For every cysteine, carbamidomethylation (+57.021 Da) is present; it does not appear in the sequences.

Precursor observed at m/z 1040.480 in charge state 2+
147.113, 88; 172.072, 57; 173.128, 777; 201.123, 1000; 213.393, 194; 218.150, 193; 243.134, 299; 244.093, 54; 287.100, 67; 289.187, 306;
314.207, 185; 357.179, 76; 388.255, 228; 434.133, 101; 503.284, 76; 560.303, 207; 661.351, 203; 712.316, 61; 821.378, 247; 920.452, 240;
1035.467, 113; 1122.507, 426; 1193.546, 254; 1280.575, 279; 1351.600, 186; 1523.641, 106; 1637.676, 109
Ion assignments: 147.113 -> y1 +K | 218.150 -> y2 +A | 289.187 -> y3 +A | 388.255 -> y4 +V | 503.284 -> y5 +D | 560.303 -> y6 +G | 661.351 -> y7 +T | 821.378 -> y8 +C | 920.452 -> y9 +V | 1035.467 -> y10 +D | 1122.507 -> y11 +S | 1193.546 -> y12 +A | 1280.575 -> y13 +S | 201.123 -> b2 +TV | 314.207 -> b3 +I | 712.316 -> b7-NH3 | 173.128 -> a2 | 172.072 -> int(NG) | 243.134 -> int(IE) | 244.093 -> int(EN) | 287.100 -> int(NGD) | 357.179 -> int(IEN) | 434.133 -> int(CTGD)
ID: TVIENGDASASDVCTGDVAAK (99%)
Calculated mass: 2078.9426 Da
Matched intensity: 90%
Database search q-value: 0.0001
Precursor neutral mass: 2078.945 Da

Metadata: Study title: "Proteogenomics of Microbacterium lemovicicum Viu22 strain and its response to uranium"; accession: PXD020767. Sample species: Microbacterium sp. LEw-1055. Shotgun proteomics of the bacterium Microbacterium lemovicicum Viu22 exposed to 10 µM uranyl nitrate versus an untreated control, sampled at 30 min, 4 h and 24 h. Proteins were identified against a database derived from the strain's complete genome. Sample details: strain: Viu22. Enzymatic digestion was performed using trypsin. The instrument used was Q Exactive HF.